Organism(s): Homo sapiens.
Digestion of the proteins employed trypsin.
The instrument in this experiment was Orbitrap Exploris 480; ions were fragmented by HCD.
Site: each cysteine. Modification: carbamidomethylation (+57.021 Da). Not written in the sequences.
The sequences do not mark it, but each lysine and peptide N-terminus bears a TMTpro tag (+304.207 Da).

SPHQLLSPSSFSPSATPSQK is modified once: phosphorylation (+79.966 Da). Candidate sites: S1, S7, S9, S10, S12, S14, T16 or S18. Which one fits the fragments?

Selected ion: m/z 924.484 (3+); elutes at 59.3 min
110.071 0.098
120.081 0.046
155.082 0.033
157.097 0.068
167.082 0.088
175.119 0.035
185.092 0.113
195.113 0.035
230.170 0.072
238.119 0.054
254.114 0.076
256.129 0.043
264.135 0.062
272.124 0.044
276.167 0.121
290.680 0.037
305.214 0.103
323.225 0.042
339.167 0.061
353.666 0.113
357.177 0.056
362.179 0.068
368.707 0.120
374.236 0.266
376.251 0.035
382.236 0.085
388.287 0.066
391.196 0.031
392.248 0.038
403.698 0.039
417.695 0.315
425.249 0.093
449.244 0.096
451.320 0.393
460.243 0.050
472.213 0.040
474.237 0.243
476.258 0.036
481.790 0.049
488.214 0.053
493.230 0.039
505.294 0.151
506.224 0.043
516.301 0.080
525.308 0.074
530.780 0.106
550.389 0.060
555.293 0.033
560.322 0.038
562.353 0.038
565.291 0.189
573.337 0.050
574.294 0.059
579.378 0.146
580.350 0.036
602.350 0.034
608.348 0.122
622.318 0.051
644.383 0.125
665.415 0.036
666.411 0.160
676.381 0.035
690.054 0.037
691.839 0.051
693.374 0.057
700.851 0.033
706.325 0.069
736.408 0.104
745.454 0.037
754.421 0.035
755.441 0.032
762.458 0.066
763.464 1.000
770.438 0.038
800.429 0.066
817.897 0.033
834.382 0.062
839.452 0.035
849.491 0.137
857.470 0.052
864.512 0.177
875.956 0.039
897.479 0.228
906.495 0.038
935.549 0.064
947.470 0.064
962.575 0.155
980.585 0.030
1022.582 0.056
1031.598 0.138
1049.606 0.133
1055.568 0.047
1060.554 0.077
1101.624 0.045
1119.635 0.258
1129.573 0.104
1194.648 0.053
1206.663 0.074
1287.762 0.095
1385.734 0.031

The modification is on S1: S(ph)PHQLLSPSSFSPSATPSQK. Judged by b(3)(2+) at 353.666, b(4)(2+) at 417.695 and b(5)(2+) at 474.237, the fit is to S1 and not to S7. Fits S1, not S9: b(3)(2+) at 353.666, b(4)(2+) at 417.695 and b(5)(2+) at 474.237. The assignment to S1 agrees with b(3)(2+) at 353.666, b(4)(2+) at 417.695 and b(5)(2+) at 474.237, while the assignment to S10 does not.

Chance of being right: 99%
Ions assigned: 451.320 is y(1); 579.378 is y(2); 666.411 is y(3); 763.464 is y(4); 382.236 is y(4)(2+); 864.512 is y(5); 935.549 is y(6); 1022.582 is y(7); 1119.635 is y(8); 560.322 is y(8)(2+); 1206.663 is y(9); 472.213 is b(1); 706.325 is b(3); 353.666 is b(3)(2+); 834.382 is b(4); 417.695 is b(4)(2+); 947.470 is b(5); 474.237 is b(5)(2+); 1060.554 is b(6); 530.780 is b(6)(2+); 574.294 is b(7)(2+); 562.353 is y(2)-NH3; 745.454 is y(4)-H2O; 1101.624 is y(8)-H2O; 608.348 is b(3)-H3PO4; 736.408 is b(4)-H3PO4; 368.707 is b(4)-H3PO4(2+); 849.491 is b(5)-H3PO4; 425.249 is b(5)-H3PO4(2+); 962.575 is b(6)-H3PO4; 481.790 is b(6)-H3PO4(2+); 1049.606 is b(7)-H3PO4; 1129.573 is b(7)-H2O; 525.308 is b(7)-H3PO4(2+); 565.291 is b(7)-H2O(2+); 700.851 is b(10)-H2O(2+); 817.897 is b(12)-H2O(2+); 157.097 is int(SP-CO); 167.082 is int(SP-H2O); 185.092 is int(SP); 238.119 is int(PSA-H2O); 254.114 is int(SPS-H2O); 256.129 is int(PSA); 272.124 is int(SPS); 357.177 is int(PSAT); 506.224 is int(PSSFS); 676.381 is int(PHQLLS); 110.071 is imm. H; 120.081 is imm. F; 305.214 is whole tag